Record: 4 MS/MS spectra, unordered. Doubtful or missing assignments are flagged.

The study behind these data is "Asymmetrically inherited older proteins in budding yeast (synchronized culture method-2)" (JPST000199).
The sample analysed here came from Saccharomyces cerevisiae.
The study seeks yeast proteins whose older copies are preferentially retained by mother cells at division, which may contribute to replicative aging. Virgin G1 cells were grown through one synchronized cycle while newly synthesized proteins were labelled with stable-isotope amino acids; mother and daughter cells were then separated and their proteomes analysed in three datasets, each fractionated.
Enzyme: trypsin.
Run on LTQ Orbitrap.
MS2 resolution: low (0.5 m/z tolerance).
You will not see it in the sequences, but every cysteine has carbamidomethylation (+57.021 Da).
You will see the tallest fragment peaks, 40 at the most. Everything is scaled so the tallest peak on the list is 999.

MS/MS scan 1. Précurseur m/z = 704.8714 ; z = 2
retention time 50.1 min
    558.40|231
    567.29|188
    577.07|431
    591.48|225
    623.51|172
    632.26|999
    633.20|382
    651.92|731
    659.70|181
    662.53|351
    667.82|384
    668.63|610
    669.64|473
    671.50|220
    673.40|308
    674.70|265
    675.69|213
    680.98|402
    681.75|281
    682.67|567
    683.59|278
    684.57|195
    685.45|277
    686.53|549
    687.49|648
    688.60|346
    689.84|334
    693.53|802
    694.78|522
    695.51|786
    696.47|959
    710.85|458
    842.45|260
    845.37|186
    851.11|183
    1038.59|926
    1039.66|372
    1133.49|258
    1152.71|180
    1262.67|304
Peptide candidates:
  AGQNPVFHYLEK(+6.02) 99%
Elemental formula: C59[13C]6H95N17O18
Precursor mass error: +2.9 ppm
Bonds covered: 5 of 11
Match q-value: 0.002
Observed mass: 1407.728 Da
Order not shown by the fragments: A1-Q3, P5-V6, Y9-K12
Peak identities: {"558.40": "y4", "567.29": "b6", "577.07": "y9++", "695.51": "y5", "842.45": "y6", "1038.59": "y8", "1039.66": "y8 isotope", "1152.71": "y9"}

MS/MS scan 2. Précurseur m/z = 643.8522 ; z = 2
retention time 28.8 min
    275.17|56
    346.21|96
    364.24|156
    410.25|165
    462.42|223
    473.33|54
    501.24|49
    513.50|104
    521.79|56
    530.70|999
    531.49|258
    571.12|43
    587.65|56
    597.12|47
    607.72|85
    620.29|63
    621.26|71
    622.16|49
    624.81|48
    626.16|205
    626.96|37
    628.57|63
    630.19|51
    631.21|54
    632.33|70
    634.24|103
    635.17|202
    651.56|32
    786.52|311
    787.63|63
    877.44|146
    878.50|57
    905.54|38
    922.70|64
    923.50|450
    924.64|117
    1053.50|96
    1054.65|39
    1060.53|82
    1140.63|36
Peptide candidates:
  IIHHFNDGLSK(+6.02) 99%
Elemental formula: C52[13C]6H89N17O16
Precursor mass error: +1.9 ppm
Bonds covered: 4 of 10
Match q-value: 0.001
Observed mass: 1285.690 Da
Order not shown by the fragments: F5-D7, G8-K11
Peak identities: {"346.21": "b3-H2O", "364.24": "b3", "410.25": "y4", "462.42": "y8++", "473.33": "a4", "501.24": "b4", "521.79": "y9-H2O++", "530.70": "y9++", "620.29": "a5", "621.26": "y6-H2O", "635.17": "precursor-H2O++", "786.52": "y7", "787.63": "y7 isotope", "877.44": "b7", "878.50": "b7 isotope", "905.54": "y8-H2O", "923.50": "y8", "924.64": "y8 isotope", "1060.53": "y9"}

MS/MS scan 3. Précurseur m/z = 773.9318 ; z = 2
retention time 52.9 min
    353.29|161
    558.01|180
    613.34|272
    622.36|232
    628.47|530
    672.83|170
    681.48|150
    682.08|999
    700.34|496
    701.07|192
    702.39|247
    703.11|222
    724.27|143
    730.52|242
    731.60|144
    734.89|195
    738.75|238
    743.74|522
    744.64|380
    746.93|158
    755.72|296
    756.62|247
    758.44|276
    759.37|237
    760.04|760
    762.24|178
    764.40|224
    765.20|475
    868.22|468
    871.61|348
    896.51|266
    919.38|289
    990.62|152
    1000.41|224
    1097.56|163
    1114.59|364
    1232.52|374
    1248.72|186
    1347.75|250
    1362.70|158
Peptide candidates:
  AILENEK(+6.02)DFQSLK(+6.02) 35%
Observed mass: 1545.849 Da
Peak identities: {"353.29": "y3", "628.47": "y5", "682.08": "y11++", "738.75": "y12++", "743.74": "y6", "765.20": "precursor-H2O++", "919.38": "b8", "1362.70": "y11"}

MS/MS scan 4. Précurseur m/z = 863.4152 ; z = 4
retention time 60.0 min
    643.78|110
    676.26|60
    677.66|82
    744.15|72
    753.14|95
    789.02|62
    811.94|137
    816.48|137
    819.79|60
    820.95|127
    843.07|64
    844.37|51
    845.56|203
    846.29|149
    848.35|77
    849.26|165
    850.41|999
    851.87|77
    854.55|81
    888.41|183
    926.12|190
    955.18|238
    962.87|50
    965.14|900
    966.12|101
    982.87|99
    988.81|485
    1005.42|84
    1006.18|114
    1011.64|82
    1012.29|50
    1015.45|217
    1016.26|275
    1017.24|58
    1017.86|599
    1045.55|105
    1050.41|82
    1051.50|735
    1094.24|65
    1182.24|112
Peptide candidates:
  GNQTSTSINSVSSSATPAPSHSSSSLSTTGPGSTHK(+6.02) 90%
Elemental formula: C132[13C]6H226N44O59
Precursor mass error: +2.3 ppm
Bonds covered: 9 of 35
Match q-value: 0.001
Observed mass: 3449.632 Da
Order not shown by the fragments: G1-T4, T6-S7, S10-A15, P17-A18, P19-S20, H21-K36
Peak identities: {"643.78": "y20+++", "676.26": "b7", "677.66": "y21+++", "789.02": "y16++", "846.29": "b18++", "850.41": "y27+++", "888.41": "y28+++", "926.12": "y29+++", "965.14": "y20++", "988.81": "y31+++", "1015.45": "y21++", "1017.86": "y32+++", "1051.50": "y22++ or y33+++"}